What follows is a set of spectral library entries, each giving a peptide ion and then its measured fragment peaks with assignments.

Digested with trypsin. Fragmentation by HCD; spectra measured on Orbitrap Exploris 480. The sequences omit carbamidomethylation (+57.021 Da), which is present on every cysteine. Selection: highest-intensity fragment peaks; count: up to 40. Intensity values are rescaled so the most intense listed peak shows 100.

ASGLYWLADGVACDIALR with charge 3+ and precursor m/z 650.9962
1) 102.055 / 12%
2) 120.081 / 49%
3) 129.102 / 13%
4) 133.043 / 8% [immonium C(cam)]
5) 136.076 / 31% [immonium Y]
6) 147.113 / 10%
7) 159.077 / 16% [b2]
8) 175.119 / 15% [y1]
9) 187.071 / 19%
10) 198.087 / 9% [b3-18]
11) 201.123 / 20% [int DI-28]
12) 227.103 / 14%
13) 229.119 / 11% [int DI]
14) 300.155 / 24%
15) 301.191 / 10%
16) 329.182 / 8% [b4]
17) 343.159 / 9% [int ADGV]
18) 350.152 / 9% [int YW]
19) 359.240 / 26% [y3]
20) 463.221 / 9%
21) 472.323 / 22% [y4]
22) 492.246 / 10% [b5]
23) 519.251 / 10%
24) 573.347 / 9%
25) 587.350 / 41% [y5]
26) 632.333 / 13%
27) 633.319 / 9%
28) 678.326 / 15% [b6]
29) 695.425 / 11%
30) 743.443 / 21%
31) 747.382 / 61% [y6]
32) 791.399 / 10%
33) 818.419 / 100% [y7]
34) 850.411 / 8%
35) 872.479 / 12%
36) 974.513 / 12% [y9]
37) 1019.546 / 11%
38) 1034.485 / 15% [b10]
39) 1089.547 / 11% [y10]
40) 1160.569 / 15% [y11]
ID confidence: 0.99

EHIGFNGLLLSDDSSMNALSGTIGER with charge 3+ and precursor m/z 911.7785
1) 104.053 / 12% [immonium M]
2) 136.076 / 13%
3) 159.092 / 12%
4) 175.119 / 20% [y1]
5) 200.140 / 15%
6) 201.123 / 10% [int LS]
7) 267.108 / 11% [b2]
8) 332.163 / 10%
9) 361.184 / 19% [y3]
10) 474.267 / 12% [y4]
11) 575.309 / 12% [y5]
12) 632.333 / 50% [y6]
13) 644.333 / 13%
14) 719.368 / 100% [y7]
15) 816.422 / 10%
16) 832.454 / 63% [y8]
17) 850.409 / 11% [b8-18]
18) 868.432 / 36% [b8]
19) 869.422 / 23%
20) 890.945 / 12%
21) 903.492 / 38% [y9]
22) 904.482 / 15%
23) 942.943 / 10%
24) 944.478 / 12%
25) 945.480 / 15%
26) 951.936 / 11%
27) 977.453 / 14%
28) 981.515 / 41% [b9]
29) 1017.537 / 37% [y10]
30) 1045.528 / 17%
31) 1046.524 / 24%
32) 1066.542 / 11%
33) 1094.597 / 29% [b10]
34) 1095.585 / 20%
35) 1099.602 / 11%
36) 1130.581 / 13%
37) 1148.562 / 16% [y11]
38) 1177.575 / 12% [y23^2]
39) 1178.578 / 15% [b23-17^2]
40) 1379.707 / 10%
ID confidence: 0.99

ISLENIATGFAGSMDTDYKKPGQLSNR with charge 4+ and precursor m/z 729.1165
1) 120.081 / 69% [immonium F]
2) 129.102 / 15%
3) 173.128 / 32% [a2]
4) 200.139 / 24% [int NI-28]
5) 201.123 / 43% [b2]
6) 213.159 / 14%
7) 228.134 / 20% [int NI]
8) 244.091 / 13% [int EN]
9) 296.196 / 24% [b3-18]
10) 357.176 / 23% [int LEN]
11) 444.204 / 13%
12) 540.266 / 21% [b5-17]
13) 557.292 / 22% [b5]
14) 595.835 / 13% [y10^2]
15) 653.358 / 14% [y11^2]
16) 670.378 / 17% [b6]
17) 703.872 / 18% [y12^2]
18) 710.305 / 17%
19) 711.342 / 14%
20) 712.332 / 19%
21) 748.693 / 15% [y21^3]
22) 761.386 / 26% [y13^2]
23) 771.410 / 53% [y7]
24) 790.943 / 18%
25) 797.340 / 33%
26) 826.465 / 17%
27) 826.919 / 23% [y14^2]
28) 827.406 / 19%
29) 870.424 / 20% [y15^2]
30) 896.408 / 21%
31) 898.933 / 100% [y16^2]
32) 900.452 / 18%
33) 934.451 / 78% [y17^2]
34) 958.505 / 19%
35) 1007.987 / 23% [b19^2]
36) 1036.500 / 53% [y19^2]
37) 1078.506 / 19% [y20-17^2]
38) 1087.027 / 46% [y20^2]
39) 1122.546 / 41% [y21^2]
40) 1128.609 / 25%
ID confidence: 0.99